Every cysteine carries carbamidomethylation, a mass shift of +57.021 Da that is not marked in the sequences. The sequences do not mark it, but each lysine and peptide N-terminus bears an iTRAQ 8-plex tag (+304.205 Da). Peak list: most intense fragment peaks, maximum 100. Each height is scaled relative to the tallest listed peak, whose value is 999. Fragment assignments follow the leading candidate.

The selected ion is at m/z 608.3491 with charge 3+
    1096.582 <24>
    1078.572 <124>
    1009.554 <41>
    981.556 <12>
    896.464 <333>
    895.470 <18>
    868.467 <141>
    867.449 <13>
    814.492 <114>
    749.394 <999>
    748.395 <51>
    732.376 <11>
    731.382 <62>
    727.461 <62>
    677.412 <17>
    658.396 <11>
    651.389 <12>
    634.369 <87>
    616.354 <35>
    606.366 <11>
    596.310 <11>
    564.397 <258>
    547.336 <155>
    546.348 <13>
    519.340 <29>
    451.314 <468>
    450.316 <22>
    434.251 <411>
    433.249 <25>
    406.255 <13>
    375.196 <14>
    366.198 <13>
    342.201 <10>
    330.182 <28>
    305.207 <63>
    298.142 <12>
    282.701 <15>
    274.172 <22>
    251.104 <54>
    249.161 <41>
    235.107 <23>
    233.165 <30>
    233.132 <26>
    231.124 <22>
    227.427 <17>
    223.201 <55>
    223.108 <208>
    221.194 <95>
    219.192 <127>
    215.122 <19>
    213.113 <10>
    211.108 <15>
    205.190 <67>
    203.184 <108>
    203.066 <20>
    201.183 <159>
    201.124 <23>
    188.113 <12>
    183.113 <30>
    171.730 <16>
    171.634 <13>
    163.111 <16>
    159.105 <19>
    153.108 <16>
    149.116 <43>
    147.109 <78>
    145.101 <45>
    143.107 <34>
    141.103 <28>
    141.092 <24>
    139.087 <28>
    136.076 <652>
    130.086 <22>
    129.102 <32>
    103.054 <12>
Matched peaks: 451.314 y(1), 564.397 y(2), 282.701 y(2) 2+, 727.461 y(3), 814.492 y(4), 434.251 b(1), 547.336 b(2), 634.369 b(3), 749.394 b(4), 896.464 b(5), 1009.554 b(6), 1096.582 b(7), 616.354 b(3)-H2O, 731.382 b(4)-H2O, 1078.572 b(7)-H2O, 406.255 a(1), 519.340 a(2), 606.366 a(3), 868.467 a(5), 981.556 a(6), 183.113 internal-LS-H2O, 201.124 internal-LS, 203.066 internal-SD, 136.076 imm. Y
Candidate: ELSDFISYLK
Est. probability: 99%
Error: -4.6 ppm; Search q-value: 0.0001; Observed mass: 1822.025 Da

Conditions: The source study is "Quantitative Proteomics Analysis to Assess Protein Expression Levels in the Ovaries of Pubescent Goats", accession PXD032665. Material from Capra hircus was analysed. The sample: strain: Anhui white goat; material: ovary; itraq mix: prepubertal and pubertal ovaries. Digestion of the proteins employed trypsin. For these measurements the instrument was Q Exactive HF.